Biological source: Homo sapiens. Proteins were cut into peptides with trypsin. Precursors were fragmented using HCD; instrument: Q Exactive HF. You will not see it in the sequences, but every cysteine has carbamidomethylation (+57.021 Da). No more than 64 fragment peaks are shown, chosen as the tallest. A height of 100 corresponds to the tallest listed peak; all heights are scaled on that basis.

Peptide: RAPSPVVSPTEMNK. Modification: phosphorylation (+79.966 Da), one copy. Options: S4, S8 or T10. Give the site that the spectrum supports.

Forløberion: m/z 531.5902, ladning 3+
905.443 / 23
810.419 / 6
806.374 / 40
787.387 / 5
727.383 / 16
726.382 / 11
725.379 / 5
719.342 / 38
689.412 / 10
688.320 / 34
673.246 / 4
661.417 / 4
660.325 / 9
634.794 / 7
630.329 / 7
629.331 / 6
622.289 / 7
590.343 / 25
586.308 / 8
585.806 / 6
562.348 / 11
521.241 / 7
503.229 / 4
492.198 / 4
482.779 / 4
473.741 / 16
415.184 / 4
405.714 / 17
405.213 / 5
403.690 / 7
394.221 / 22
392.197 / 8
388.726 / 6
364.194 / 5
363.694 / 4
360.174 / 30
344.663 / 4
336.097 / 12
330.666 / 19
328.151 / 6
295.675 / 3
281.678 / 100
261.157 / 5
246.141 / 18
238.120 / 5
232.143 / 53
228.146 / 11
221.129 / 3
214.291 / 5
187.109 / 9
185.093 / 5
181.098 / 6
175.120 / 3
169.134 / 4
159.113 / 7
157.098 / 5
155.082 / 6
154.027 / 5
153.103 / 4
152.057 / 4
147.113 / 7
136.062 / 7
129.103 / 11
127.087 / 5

Placement on S4 fits b6 at 688.320, y7 at 806.374 and y8 at 905.443; placement on S8 does not. b6 at 688.320, y6 at 719.342 and y7 at 806.374 can be explained by S4 but not by T10. The residue carrying it is S4: RAPS(+79.97)PVVSPTEMNK.

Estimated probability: 99%
Marked peaks: y7 (806.374), y6 (719.342), b6 (688.320), y6(2+) (360.174), b6-H3PO4 (590.343), y8 (905.443), b4-H3PO4 (394.221), b5-H3PO4(2+) (246.141), internal APS(+79.97) (336.097), b2 (228.146), y1-H2O (129.103), b7-H3PO4 (689.412), internal VS (187.109), a6 (660.325), y3 (392.197), internal VS-CO (159.113), y7(2+) (403.690), y5 (622.289), y1 (147.113), y4 (521.241), b8-H3PO4(2+) (388.726), internal PTE (328.151), internal SP-CO (157.098), y2 (261.157), b7 (787.387), internal SP (185.093), b6(2+) (344.663), b4 (492.198), y4-H2O (503.229), internal SPTE (415.184), b6-H3PO4(2+) (295.675)